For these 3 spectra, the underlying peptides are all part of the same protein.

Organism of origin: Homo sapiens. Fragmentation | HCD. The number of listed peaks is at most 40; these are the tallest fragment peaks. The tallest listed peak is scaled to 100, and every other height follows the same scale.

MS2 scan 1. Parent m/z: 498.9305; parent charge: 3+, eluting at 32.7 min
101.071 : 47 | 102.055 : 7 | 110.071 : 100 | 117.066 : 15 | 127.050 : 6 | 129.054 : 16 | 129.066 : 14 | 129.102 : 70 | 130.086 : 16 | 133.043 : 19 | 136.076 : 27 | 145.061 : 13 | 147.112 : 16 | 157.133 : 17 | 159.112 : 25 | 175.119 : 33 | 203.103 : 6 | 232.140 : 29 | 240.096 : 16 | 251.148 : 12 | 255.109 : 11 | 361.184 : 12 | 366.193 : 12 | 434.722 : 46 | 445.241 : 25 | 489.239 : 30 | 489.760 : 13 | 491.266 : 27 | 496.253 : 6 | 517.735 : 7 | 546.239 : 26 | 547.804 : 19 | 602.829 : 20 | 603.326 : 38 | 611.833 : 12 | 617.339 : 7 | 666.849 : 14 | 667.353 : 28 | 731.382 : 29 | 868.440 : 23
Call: GSQQLLHNKQEGR (high, 99%)
Ions assigned:
ion	m/z
Q immonium	101.071
E immonium	102.055
H immonium	110.071
a2	117.066
b2-H2O	127.050
b2	145.061
y1	175.119
y2	232.140
internal LH	251.148
b3-H2O	255.109
y3	361.184
y6^2+	366.193
y7^2+	434.722
y4	489.239
y8^2+	491.266
b5-H2O	496.253
y9^2+	547.804
y10-H2O^2+	602.829
y10-NH3^2+	603.326
y10^2+	611.833
y5	617.339
y11-H2O^2+	666.849
y11-NH3^2+	667.353
y6	731.382
y7	868.440

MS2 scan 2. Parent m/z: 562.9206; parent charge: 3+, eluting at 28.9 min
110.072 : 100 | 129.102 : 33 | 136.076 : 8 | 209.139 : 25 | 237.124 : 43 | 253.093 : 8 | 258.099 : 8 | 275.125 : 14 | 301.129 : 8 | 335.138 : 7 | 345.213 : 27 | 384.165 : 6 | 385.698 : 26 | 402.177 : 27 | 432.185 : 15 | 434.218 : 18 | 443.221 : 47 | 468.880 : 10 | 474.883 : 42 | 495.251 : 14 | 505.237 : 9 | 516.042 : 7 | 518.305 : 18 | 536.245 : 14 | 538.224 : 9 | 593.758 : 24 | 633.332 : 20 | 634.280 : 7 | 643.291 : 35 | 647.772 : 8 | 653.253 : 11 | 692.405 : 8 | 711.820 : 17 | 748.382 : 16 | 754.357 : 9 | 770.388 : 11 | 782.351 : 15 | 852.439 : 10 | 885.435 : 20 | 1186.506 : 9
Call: TYHVDAN[Deamidated]DHDQSRK (high, 99%)
Ions assigned:
ion	m/z
H immonium	110.072
y1-H2O	129.102
Y immonium	136.076
a2	237.124
internal DH	253.093
internal YH	301.129
b3-H2O	384.165
y6^2+	385.698
b3	402.177
y12^3+	474.883
y4	518.305
y9^2+	536.245
y10^2+	593.758
y5	633.332
y11-H2O^2+	634.280
y11^2+	643.291
y12^2+	711.820
y6	770.388
y10	1186.506
Likely interfering peptide: HHC[Carbamidomethyl]PHLPTK (2+), giving b2 275.125, y3 345.213, y6 692.405, b6 782.351, y7 852.439

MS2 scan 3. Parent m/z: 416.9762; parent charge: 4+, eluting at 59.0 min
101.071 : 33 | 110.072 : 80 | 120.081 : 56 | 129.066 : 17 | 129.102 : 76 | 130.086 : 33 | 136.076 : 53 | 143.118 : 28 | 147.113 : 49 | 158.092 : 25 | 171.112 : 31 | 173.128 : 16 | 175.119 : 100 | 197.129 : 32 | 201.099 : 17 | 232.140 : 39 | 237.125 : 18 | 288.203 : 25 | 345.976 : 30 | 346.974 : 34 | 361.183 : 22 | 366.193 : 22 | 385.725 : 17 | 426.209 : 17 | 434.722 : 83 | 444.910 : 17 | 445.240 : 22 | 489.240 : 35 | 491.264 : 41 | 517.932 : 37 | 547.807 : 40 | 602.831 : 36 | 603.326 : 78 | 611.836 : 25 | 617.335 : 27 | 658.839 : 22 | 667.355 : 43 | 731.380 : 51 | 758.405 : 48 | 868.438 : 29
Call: LGGSQQLLHNKQEGR (high, 99%)
Ions assigned:
ion	m/z
Q immonium	101.071
H immonium	110.072
a2	143.118
y1-NH3	158.092
b2	171.112
y1	175.119
y2	232.140
y3	361.183
y6^2+	366.193
y7-NH3^2+	426.209
y7^2+	434.722
y4	489.240
y8^2+	491.264
y9^2+	547.807
y10-H2O^2+	602.831
y10-NH3^2+	603.326
y10^2+	611.836
y5	617.335
y11-NH3^2+	667.355
y6	731.380
y7	868.438

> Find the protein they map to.
Semenogelin-1 (SEMG1, P04279).

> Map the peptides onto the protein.
TYHVDANDHDQSRK (68-81), LGGSQQLLHNKQEGR (100-114), GSQQLLHNKQEGR (102-114).

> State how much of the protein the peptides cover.
Coverage by residue: 29 of 462 (6%).